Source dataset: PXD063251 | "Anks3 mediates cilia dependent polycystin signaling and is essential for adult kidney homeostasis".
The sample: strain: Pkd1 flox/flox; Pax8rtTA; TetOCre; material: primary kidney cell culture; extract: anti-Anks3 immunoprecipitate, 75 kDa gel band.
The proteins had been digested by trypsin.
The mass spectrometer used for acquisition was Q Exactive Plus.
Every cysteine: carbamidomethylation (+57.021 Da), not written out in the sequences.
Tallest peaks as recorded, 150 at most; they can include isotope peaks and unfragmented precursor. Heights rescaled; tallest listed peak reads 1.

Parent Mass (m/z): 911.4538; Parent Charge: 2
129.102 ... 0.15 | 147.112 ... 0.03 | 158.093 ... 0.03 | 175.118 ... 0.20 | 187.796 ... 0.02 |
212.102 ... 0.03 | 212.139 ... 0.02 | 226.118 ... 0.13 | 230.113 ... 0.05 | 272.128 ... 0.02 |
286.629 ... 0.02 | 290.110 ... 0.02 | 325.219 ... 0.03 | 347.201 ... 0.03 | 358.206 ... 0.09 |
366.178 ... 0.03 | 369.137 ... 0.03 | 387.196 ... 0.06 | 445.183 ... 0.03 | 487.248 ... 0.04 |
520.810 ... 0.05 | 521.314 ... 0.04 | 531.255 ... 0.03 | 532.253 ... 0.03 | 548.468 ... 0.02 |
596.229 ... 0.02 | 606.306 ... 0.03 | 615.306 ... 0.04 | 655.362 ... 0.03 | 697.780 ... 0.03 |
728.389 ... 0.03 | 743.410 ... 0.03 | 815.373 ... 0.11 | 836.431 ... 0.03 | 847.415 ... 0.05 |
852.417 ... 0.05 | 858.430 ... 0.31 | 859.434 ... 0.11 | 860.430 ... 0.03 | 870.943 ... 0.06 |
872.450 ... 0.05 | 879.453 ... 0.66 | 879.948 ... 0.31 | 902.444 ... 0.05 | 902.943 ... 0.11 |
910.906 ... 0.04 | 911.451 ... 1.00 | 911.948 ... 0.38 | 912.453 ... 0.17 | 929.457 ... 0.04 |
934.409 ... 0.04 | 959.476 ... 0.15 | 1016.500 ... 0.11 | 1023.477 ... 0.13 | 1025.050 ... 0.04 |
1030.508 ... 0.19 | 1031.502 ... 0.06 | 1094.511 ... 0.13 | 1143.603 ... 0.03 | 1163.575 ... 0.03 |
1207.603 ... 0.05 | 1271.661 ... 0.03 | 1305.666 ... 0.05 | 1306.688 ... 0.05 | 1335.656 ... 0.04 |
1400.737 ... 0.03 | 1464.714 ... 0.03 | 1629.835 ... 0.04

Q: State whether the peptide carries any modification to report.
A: Yes, report oxidation on M10.

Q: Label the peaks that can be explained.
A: y1-NH3+ (158.093) | y1+ (175.118) | b2-H2O+ (212.139) | y3+ (347.201) | b3+ (358.206) | b4+ (487.248) | b5+ (615.306) | b6+ (728.389) | y15++ (847.415) | y8-CH4SO+ (872.450) | precursor-CH4SO++ (879.453) | precursor-CH4SO++ isotope (879.948) | precursor-H2O++ (902.444) | precursor-NH3++ (902.943) | precursor++ (911.451) | precursor++ isotope (911.948) | precursor++ 2nd isotope (912.453) | y9-CH4SO+ (959.476) | y9+ (1023.477) | y10-CH4SO+ (1030.508) | y10-CH4SO+ isotope (1031.502) | y10+ (1094.511) | y11-CH4SO+ (1143.603) | y11+ (1207.603) | y12-CH4SO+ (1271.661) | y12+ (1335.656) | y13+ (1464.714)

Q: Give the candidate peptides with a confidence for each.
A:
1. KTQEQLASEM[Oxidation]AELTAR, probability 99%

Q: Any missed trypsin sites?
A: It contains 1, located after K1.

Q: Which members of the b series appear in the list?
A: b3, b4, b5 and b6.

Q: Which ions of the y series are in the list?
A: y1, y3, y9, y10, y11, y12, y13 and y15.